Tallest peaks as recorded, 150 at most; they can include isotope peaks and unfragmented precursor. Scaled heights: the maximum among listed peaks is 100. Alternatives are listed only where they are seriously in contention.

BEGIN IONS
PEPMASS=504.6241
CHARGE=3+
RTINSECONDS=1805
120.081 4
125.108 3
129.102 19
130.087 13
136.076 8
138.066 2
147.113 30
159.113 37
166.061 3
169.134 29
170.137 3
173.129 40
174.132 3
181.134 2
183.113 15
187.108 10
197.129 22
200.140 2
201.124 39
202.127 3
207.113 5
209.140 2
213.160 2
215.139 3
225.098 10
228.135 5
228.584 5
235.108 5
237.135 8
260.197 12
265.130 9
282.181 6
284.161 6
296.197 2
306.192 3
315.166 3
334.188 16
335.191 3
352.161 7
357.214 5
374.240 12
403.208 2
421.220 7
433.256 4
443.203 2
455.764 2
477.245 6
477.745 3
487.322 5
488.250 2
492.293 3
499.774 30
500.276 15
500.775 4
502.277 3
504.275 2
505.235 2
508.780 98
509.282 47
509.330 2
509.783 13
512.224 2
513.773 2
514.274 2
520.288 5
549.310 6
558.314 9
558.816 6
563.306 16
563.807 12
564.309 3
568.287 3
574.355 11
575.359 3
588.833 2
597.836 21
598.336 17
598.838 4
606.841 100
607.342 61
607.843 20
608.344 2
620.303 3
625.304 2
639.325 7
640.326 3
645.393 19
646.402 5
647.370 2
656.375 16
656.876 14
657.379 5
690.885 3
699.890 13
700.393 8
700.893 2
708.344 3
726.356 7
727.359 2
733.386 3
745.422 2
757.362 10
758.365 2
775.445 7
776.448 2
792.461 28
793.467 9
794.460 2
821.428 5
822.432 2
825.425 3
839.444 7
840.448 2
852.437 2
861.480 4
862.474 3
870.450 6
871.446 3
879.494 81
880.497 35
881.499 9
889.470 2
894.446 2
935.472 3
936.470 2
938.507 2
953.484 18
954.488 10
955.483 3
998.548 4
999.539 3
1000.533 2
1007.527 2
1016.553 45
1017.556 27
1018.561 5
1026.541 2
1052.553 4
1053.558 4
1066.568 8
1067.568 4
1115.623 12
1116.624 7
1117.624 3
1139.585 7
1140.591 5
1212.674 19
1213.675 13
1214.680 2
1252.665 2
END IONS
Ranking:
1. ISVPVHSFASLNIK 99%
Formula: C70H114N18O19 | Monoisotopic mass: 1510.8508 Da | Mass error: -0.2 ppm | Backbone bonds with an ion: 13 of 13 | Protein match: Peripherin (PRPH, P41219) | Residues: 407-420 | Taxon: Homo sapiens | Observed mass: 1510.850 Da | Residues whose order the peaks leave open: none
Annotated peaks: 120.081 immonium F, 129.102 y1-H2O, 130.087 y1-NH3, 147.113 y1, 159.113 internal-SV-CO, 169.134 internal-VP-CO, 170.137 internal-VP-CO isotope, 173.129 a2, 174.132 a2 isotope, 183.113 b2-H2O, 187.108 internal-SV, 197.129 internal-VP, 200.140 internal-LN-CO, 201.124 b2, 202.127 b2 isotope, 207.113 internal-SF-CO, 209.140 internal-VH-CO, 225.098 internal-HS, 228.135 internal-LN, 235.108 internal-SF, 237.135 internal-VH, 260.197 y2, 282.181 b3-H2O, 284.161 internal-SVP, 296.197 internal-VPV, 315.166 internal-SLN, 334.188 internal-PVH, 335.191 internal-PVH isotope, 357.214 y3-NH3, 374.240 y3, 421.220 internal-PVHS, 433.256 internal-VPVH, 443.203 internal-HSFA, 487.322 y4, 499.774 y9-H2O(2+), 500.276 y9-H2O(2+) isotope, 500.775 y9-H2O(2+) 2nd isotope, 508.780 y9(2+), 509.282 y9(2+) isotope, 509.783 y9(2+) 2nd isotope, 549.310 y10-H2O(2+), 558.314 y10(2+), 558.816 y10(2+) isotope, 568.287 internal-PVHSF, 574.355 y5, 575.359 y5 isotope, 597.836 y11-H2O(2+), 598.336 y11-H2O(2+) isotope, 598.838 y11-H2O(2+) 2nd isotope, 606.841 y11(2+), 607.342 y11(2+) isotope, 607.843 y11(2+) 2nd isotope, 608.344 y11(2+) 3rd isotope, 639.325 internal-PVHSFA, 640.326 internal-PVHSFA isotope, 645.393 y6, 646.402 y6 isotope, 647.370 y12-H2O(2+), 656.375 y12(2+), 656.876 y12(2+) isotope, 657.379 y12(2+) 2nd isotope, 690.885 y13-H2O(2+), 699.890 y13(2+), 700.393 y13(2+) isotope, 700.893 y13(2+) 2nd isotope, 792.461 y7, 793.467 y7 isotope, 861.480 y8-H2O, 879.494 y8, 880.497 y8 isotope, 881.499 y8 2nd isotope, 938.507 b9, 998.548 y9-H2O, 1007.527 b10-H2O, 1016.553 y9, 1017.556 y9 isotope, 1018.561 y9 2nd isotope, 1115.623 y10, 1116.624 y10 isotope, 1117.624 y10 2nd isotope, 1212.674 y11, 1213.675 y11 isotope, 1214.680 y11 2nd isotope, 1252.665 b12

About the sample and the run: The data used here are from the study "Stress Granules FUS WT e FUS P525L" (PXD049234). Sample: Homo sapiens. Sample conditions: material: stress granule immunoprecipitate; genotype: FUS wild type; treatment: anti-GFP pull-down (GFP-G3BP1); stress: sodium arsenite 0.5 mM. Enzyme used for proteolysis: trypsin. The spectra come from Orbitrap Exploris 480, and fragmentation was by HCD.